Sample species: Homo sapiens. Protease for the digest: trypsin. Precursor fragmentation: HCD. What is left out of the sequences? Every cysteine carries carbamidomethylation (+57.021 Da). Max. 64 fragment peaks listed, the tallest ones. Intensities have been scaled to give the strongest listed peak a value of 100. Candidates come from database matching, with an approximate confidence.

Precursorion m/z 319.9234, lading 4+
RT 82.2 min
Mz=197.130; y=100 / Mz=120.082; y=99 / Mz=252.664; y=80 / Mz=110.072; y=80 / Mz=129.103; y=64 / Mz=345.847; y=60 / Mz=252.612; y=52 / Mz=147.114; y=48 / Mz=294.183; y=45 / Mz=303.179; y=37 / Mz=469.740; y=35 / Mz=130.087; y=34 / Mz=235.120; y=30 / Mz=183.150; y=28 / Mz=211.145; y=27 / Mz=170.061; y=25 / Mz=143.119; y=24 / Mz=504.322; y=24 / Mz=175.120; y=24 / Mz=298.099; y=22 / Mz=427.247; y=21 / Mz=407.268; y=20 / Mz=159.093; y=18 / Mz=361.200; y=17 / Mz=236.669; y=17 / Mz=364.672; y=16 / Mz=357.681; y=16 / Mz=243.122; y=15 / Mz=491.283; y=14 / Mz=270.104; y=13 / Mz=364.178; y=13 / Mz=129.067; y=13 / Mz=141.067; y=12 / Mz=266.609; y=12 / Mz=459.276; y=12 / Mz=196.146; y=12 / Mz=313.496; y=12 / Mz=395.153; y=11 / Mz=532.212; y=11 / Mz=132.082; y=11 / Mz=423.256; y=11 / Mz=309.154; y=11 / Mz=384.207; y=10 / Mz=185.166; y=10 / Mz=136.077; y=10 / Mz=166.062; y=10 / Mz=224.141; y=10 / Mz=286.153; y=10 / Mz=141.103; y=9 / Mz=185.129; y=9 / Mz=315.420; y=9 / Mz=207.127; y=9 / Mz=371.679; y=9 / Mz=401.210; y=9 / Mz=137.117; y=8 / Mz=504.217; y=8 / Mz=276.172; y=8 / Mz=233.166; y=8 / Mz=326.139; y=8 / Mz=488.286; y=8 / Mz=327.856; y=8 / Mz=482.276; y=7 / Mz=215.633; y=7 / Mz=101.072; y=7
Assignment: QLPHCHPLFK, almost certain, 99%
Mods: only the fixed ones | Formula: C59H89N17O13S | Calculated mass: 1275.6546 Da | Error: +7.7 ppm | Cleavages seen: 7 of 9 | From protein: Polyunsaturated fatty acid lipoxygenase ALOX15B (ALOX15B, O15296) | Position in protein: 391-400 | Species: Homo sapiens | Precursor neutral mass: 1275.664 Da | Stretches of unproven order: Q1-L2, C5-H6
Fragment ions: 120.082 imm. F | 252.664 y4^2 | 110.072 imm. H | 129.103 y1-H2O | 345.847 y8^3 | 147.114 y1 | 294.183 y2 | 469.740 y7^2 | 130.087 y1-NH3 | 504.322 y4 | 407.268 y3 | 313.496 y7^3 | 395.153 PHC internal | 532.212 PHCH internal | 224.141 b2-H2O | 315.420 p-H2O^4 | 401.210 y6^2 | 276.172 y2-H2O | 101.072 a1